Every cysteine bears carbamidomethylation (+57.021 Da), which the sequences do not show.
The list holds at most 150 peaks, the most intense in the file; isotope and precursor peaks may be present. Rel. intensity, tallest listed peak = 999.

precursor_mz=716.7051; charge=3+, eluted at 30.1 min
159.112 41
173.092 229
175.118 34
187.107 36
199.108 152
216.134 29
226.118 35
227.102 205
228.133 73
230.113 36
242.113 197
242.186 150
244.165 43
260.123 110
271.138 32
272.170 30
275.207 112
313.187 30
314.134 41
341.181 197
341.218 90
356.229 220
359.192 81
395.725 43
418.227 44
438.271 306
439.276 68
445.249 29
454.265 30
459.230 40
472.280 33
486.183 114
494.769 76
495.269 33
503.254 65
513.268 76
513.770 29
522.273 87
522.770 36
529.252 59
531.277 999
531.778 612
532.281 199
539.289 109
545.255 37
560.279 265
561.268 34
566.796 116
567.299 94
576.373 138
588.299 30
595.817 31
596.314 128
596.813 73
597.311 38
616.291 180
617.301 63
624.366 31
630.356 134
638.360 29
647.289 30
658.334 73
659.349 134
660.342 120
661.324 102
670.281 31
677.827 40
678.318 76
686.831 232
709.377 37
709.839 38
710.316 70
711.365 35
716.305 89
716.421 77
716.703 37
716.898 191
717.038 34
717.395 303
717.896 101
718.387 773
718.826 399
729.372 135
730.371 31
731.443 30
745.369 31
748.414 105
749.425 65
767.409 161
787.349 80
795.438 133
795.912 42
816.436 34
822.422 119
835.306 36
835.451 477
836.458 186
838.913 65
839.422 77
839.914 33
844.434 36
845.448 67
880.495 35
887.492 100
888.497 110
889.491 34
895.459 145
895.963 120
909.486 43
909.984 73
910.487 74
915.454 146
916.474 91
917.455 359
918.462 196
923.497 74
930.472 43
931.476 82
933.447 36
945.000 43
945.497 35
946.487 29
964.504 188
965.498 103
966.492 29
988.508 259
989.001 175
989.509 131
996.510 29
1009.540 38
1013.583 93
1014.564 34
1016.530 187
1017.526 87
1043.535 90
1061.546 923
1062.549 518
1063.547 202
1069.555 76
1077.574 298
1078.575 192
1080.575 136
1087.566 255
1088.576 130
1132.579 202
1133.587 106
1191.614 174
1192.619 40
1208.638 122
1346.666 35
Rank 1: TASVLSKDDVAPESGDTTVKK
Estimated probability: 99%
Chemical formula: C90H154N24O36; Theoretical neutral mass: 2147.0958 Da; Intensity explained: 52%; Protein: Ribosomal L1 domain-containing protein 1 (RSL1D1, O76021); Position in protein: 312-332; Neutral mass: 2147.093 Da; Order not shown by the fragments: T1-A2, S6-D8, T17-V19
Assigned peaks:
int. SV-CO	159.112
b2	173.092
int. SV	187.107
int. PE-CO	199.108
int. SK	216.134
int. PE	227.102
b3-H2O	242.113
b3	260.123
y2	275.207
int. PES	314.134
b4-H2O	341.181
b4	359.192
y8++	418.227
b5-H2O	454.265
b9++	459.230
b5	472.280
int. PESGD	486.183
y10-H2O++	522.273
y10-H2O++ isotope	522.770
y10++	531.277
y10++ isotope	531.778
y10++ 2nd isotope	532.281
y11++	566.796
y11++ isotope	567.299
y5	576.373
prec+++	716.703
prec+++ isotope	717.038
b15++	729.372
y7	748.414
y8	835.451
y8 isotope	836.458
y16++	838.913
y17++	895.459
y17++ isotope	895.963
b9	917.455
b9 isotope	918.462
y18++	945.000
y18++ isotope	945.497
y9-H2O	946.487
y9	964.504
y19++	988.508
y19++ isotope	989.001
y19++ 2nd isotope	989.509
b10	1016.530
b10 isotope	1017.526
y10-H2O	1043.535
y10	1061.546
y10 isotope	1062.549
y10 2nd isotope	1063.547
b11-H2O	1069.555
b11	1087.566
b11 isotope	1088.576
y11	1132.579
y11 isotope	1133.587
y13	1346.666

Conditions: Sample: Homo sapiens. Nuclear extracts incubated with immobilised DNA baits; on-bead digestion, direct dimethyl labeling (forward/reverse swap) or label-free; nuclear proteomes by FASP with SAX fractionation and UPS2 spike-in; Q Exactive LC-MS/MS. The sample: method: label-free. The peptides result from digestion with trypsin. Frag. method: HCD.